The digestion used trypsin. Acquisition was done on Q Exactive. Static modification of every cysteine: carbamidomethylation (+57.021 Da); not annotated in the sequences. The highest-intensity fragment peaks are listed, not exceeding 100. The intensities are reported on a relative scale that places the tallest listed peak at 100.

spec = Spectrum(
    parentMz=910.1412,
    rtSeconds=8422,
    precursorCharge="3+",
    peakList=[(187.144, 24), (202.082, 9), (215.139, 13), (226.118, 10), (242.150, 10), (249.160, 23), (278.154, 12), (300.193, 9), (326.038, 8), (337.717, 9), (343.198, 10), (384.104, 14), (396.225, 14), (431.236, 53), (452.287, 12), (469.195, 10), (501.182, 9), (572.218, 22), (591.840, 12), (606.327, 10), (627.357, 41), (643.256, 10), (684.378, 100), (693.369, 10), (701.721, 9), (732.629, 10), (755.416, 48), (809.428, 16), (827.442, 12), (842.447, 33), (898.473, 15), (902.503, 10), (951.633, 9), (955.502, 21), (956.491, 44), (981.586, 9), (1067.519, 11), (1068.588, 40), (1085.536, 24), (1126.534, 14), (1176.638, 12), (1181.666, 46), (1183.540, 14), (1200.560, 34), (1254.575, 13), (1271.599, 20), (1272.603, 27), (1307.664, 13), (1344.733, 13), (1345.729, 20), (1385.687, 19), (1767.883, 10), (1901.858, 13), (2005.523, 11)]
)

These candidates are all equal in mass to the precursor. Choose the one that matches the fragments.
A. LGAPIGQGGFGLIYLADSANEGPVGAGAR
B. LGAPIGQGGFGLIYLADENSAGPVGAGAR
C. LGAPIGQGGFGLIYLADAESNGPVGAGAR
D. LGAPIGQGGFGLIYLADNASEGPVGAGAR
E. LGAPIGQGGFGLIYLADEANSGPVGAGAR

B fits best. Matched b and y ion counts: 13 for A, 16 for B, 13 for C, 13 for D and 14 for E.

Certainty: 99%
Peak labels: [(431.236, "y5"), (627.357, "y7 +PV"), (684.378, "y8 +G"), (755.416, "y9 +A"), (842.447, "y10 +S"), (956.491, "y11 +N"), (1085.536, "y12 +E"), (1200.560, "y13 +D"), (1271.599, "y14 +A"), (242.150, "b3 +LGA"), (452.287, "b5 +PI"), (898.473, "b10"), (955.502, "b11 +G"), (1068.588, "b12 +L"), (1181.666, "b13 +I"), (1344.733, "b14 +Y"), (1067.519, "y12-H2O"), (1183.540, "y13-NH3"), (1254.575, "y14-NH3"), (202.082, "int. NS"), (226.118, "int. GAP"), (396.225, "int. PIGQ"), (1272.603, "y14 M+1"), (1345.729, "b14 M+1")]